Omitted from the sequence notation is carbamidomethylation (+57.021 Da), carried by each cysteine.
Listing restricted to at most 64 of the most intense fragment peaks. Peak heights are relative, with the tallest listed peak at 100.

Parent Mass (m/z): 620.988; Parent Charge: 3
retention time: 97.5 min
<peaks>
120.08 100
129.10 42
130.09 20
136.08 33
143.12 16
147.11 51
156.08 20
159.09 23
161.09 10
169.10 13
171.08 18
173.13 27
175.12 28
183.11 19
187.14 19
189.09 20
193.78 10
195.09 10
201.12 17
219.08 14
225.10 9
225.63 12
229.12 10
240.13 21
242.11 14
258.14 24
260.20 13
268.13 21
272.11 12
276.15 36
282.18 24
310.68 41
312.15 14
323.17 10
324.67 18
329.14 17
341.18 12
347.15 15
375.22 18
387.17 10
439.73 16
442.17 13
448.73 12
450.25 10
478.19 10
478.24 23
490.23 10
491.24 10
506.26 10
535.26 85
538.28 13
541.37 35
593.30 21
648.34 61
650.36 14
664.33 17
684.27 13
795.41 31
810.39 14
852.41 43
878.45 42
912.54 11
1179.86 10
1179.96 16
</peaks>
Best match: (+26)-VNTHGIFTISTASMVEK
Conf.: 90%
Share of listed intensity explained: 65%
Cleavages seen: 14 of 16
Source protein: Heat shock protein 105 kDa (HSPH1, Q92598)
Organism: Homo sapiens
Precursor neutral mass: 1859.942 Da
Order not fixed by the main ion series: V1-N2, S10-T11
Interpreted peaks: 120.08 -> imm F | 129.10 -> y1-H2O | 130.09 -> y1-NH3 | 147.11 -> y1 | 161.09 -> internal ST-CO | 171.08 -> internal ST-H2O | 173.13 -> internal IS-CO | 183.11 -> internal IS-H2O | 189.09 -> internal ST | 195.09 -> internal HG | 201.12 -> internal IS | 219.08 -> internal SM | 229.12 -> internal VE | 240.13 -> b2 | 258.14 -> y2-H2O | 268.13 -> b5++ | 276.15 -> y2 | 323.17 -> b3-H2O | 324.67 -> b6++ | 341.18 -> b3 | 347.15 -> internal STAS | 375.22 -> y3 | 439.73 -> b8-H2O++ | 448.73 -> b8++ | 450.25 -> a4 | 478.24 -> b4 | 506.26 -> y4 | 535.26 -> b5 | 593.30 -> y5 | 648.34 -> b6 | 664.33 -> y6 | 795.41 -> b7 | 852.41 -> y8 | 878.45 -> b8-H2O

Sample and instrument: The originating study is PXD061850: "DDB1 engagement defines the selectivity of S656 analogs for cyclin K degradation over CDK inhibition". Species of origin: Homo sapiens. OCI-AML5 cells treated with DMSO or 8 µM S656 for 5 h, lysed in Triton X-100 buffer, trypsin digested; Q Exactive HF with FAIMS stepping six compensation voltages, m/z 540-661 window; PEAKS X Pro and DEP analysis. Conditions of this sample: strain: OCI-AML5; material: cells. Peptides were generated by digestion with trypsin. How were the spectra acquired? On Q Exactive HF, using HCD.